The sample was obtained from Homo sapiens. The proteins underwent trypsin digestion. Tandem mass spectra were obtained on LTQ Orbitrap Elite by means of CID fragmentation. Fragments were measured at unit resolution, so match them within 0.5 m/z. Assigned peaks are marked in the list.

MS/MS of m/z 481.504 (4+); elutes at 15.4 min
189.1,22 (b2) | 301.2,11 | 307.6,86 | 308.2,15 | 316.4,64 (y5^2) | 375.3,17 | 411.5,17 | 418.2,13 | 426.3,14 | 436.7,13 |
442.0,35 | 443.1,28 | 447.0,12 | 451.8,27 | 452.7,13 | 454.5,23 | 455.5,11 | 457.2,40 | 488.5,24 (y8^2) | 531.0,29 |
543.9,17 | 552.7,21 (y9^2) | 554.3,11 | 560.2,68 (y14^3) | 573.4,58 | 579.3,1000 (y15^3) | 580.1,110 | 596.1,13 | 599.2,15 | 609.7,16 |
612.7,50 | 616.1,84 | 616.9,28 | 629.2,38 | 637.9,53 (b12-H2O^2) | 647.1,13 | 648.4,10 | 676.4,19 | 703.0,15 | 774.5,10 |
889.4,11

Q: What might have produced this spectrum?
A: STGSWSTLKTQDQKTVR
Probability: 0.98
Runners-up: -

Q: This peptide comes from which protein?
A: Complement factor B (CFB, P00751), residues 78 to 94.

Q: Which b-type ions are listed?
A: b2.